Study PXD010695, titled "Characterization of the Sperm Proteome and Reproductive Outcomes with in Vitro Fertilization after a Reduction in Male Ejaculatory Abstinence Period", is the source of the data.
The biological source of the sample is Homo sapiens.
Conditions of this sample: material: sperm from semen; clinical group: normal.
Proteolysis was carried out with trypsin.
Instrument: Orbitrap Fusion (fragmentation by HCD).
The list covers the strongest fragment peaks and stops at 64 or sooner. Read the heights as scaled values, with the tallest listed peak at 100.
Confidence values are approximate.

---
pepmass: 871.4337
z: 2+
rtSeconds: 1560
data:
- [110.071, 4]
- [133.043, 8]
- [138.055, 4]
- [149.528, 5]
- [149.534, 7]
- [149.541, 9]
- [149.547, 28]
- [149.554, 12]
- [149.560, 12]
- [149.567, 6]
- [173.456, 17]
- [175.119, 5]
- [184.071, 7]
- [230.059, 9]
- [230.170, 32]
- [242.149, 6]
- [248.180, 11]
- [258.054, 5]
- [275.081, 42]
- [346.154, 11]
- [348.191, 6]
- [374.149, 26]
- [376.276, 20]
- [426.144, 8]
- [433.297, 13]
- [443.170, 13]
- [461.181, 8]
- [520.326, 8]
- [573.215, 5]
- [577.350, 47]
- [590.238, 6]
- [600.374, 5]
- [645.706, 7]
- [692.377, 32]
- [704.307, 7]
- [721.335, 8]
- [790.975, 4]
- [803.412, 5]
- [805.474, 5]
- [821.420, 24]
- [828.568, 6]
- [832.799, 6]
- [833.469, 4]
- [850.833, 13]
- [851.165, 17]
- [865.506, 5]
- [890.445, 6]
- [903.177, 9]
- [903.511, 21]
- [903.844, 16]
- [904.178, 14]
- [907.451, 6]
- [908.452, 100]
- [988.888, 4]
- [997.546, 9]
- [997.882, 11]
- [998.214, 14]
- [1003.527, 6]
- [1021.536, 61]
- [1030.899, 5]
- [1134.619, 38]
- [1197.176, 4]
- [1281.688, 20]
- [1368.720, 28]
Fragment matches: 133.043 = a1 | 230.170 = whole tag | 258.054 = b2-17 | 275.081 = b2 | 346.154 = a3 | 348.191 = int SFL | 374.149 = b3 | 376.276 = y1 | 433.297 = y2 | 443.170 = b4-18 | 461.181 = b4 | 520.326 = y3 | 577.350 = y4 | 590.238 = b5-18 | 692.377 = y5 | 704.307 = b6-17 | 721.335 = b6 | 803.412 = y6-18 | 821.420 = y6 | 890.445 = y7-18 | 908.452 = y7 | 1003.527 = y8-18 | 1021.536 = y8 | 1134.619 = y9 | 1281.688 = y10 | 1368.720 = y11
Sequences that fit:
- C[Carbamidomethyl]NVSFLLSEDGSGK[TMT6plex] (high, 99%)
Chemical formula: C71[13C]4H121N18[15N]O26S
Protein match: Hexokinase-1 (HK1, P19367)
Neutral mass: 1740.853 Da